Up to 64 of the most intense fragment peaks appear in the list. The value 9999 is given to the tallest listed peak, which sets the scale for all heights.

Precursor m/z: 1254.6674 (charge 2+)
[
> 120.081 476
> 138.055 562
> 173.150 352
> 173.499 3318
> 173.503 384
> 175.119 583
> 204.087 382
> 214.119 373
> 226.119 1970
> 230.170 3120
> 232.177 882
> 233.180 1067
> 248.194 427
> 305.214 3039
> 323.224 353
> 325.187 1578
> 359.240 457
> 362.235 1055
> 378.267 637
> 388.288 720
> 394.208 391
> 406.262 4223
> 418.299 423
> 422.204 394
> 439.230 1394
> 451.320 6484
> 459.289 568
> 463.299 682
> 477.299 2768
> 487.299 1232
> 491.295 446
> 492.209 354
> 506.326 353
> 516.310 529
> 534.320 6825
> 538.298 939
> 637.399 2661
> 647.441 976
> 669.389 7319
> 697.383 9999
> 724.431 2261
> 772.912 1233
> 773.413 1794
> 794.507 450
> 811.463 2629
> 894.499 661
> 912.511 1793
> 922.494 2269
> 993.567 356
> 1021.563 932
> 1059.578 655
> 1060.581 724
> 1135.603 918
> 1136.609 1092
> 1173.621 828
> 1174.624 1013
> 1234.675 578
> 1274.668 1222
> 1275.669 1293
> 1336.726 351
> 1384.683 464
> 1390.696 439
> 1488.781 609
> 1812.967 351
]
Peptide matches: {"(tmtpro)-TAGYPQVNVTNFTSSWK(tmtpro)": "confident"}
Elemental formula: C102[13C]14H176N24[15N]4O33; Precursor error: -4.1 ppm; Intensity explained: 75%; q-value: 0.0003; Stretches of unproven order: P5-Q6
Explained peaks: 697.383 (b4), 669.389 (a4), 534.320 (b3), 451.320 (y1), 406.262 (b1), 305.214 (whole tag), 477.299 (b2), 637.399 (y2), 811.463 (y4), 922.494 (b6), 724.431 (y3), 226.119 (PQ internal), 912.511 (y5), 325.187 (PQV internal), 439.230 (PQVN internal), 1275.669 (y8 isotope), 1274.668 (y8), 1136.609 (b8 isotope), 1174.624 (y7 isotope), 538.298 (PQVNV internal), 1021.563 (b7), 1135.603 (b8), 1173.621 (y7), 1060.581 (y6 isotope), 894.499 (y5-H2O), 1059.578 (y6), 378.267 (a1), 1234.675 (b9), 459.289 (b2-H2O), 516.310 (b3-H2O), 120.081 (immonium F), 214.119 (VN internal), 993.567 (a7), 506.326 (a3)

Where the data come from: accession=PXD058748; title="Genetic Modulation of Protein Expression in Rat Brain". Organism: Rattus norvegicus. Sample details: material: whole brain. Protease for the digest: trypsin. Acquisition: HCD on Orbitrap Fusion.